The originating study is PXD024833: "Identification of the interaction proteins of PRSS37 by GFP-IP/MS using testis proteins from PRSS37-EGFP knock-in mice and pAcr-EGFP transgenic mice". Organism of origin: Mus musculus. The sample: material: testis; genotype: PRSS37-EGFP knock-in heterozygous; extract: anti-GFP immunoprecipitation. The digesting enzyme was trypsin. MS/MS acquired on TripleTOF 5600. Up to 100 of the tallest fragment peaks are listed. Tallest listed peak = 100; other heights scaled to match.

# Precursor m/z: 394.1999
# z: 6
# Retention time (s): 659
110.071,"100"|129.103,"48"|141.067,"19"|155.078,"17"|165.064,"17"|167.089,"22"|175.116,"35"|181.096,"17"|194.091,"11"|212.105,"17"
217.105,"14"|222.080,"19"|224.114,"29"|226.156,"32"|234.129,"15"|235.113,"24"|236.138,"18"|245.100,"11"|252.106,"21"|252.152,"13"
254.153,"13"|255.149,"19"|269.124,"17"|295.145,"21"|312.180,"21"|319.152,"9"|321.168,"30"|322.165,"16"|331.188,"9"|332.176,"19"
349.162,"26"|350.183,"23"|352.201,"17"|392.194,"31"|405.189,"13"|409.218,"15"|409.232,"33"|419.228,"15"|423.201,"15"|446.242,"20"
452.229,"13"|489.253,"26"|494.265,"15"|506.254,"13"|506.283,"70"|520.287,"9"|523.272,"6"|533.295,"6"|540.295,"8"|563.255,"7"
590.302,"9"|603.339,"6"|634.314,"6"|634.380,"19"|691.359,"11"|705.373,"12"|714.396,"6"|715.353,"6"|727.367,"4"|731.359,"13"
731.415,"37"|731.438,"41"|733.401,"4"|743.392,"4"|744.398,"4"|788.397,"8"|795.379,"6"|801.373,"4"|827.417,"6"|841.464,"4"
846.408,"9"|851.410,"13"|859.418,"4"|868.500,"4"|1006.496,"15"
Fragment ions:
175.116	y1 +R
312.180	y2 +H
409.232	y3 +P
506.283	y4 +P
634.380	y5 +K
731.438	y6 +P
868.500	y7 +H
540.295	y10++ +PGG
452.229	y13+++ +M(ox)GA
245.100	b2 +M(ox)P
795.379	b9
1006.496	b12 +GPG
489.253	y4-NH3
714.396	y6-NH3
181.096	b2-CH4SO
392.194	b5-CH4SO
520.287	b6-CH4SO
212.105	int. PGG
269.124	int. PGGG
349.162	int. PGGH
423.201	int. PGGGPG
110.071	imm H
ID: M(ox)PGGPKPGGGPGM(ox)GAPGGHPKPPHR [fairly confident, 85%] or none of these [doubtful, 15%]
PTMs: oxidation on M1 and oxidation on M13
Molecular formula: C101H158N34O28S2
Theoretical neutral mass: 2359.1426 Da
Precursor mass error: +5.5 ppm
Cleavages seen: 11 of 24
Measured neutral mass: 2359.156 Da